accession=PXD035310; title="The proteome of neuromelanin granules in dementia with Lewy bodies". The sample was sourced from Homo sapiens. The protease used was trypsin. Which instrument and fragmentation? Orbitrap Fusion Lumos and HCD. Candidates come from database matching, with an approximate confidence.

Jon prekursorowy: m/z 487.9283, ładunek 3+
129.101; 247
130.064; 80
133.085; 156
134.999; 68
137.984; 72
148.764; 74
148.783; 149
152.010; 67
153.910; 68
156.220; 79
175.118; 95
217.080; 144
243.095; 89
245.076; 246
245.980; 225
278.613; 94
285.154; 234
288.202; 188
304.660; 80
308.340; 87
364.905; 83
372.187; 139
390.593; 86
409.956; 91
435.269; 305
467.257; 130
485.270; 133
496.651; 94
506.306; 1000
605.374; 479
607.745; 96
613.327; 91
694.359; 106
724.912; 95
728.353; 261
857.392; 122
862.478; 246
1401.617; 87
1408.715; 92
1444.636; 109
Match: (+57.02)-VQSLQDEVAFLR (likely)
Fragment assignments: {"175.118": "y1", "288.202": "y2", "435.269": "y3", "506.306": "y4", "605.374": "y5", "285.154": "b2", "372.187": "b3", "485.270": "b4", "613.327": "b5", "728.353": "b6", "857.392": "b7", "467.257": "b4-H2O", "129.101": "a1", "217.080": "DE-CO internal", "245.076": "DE internal"}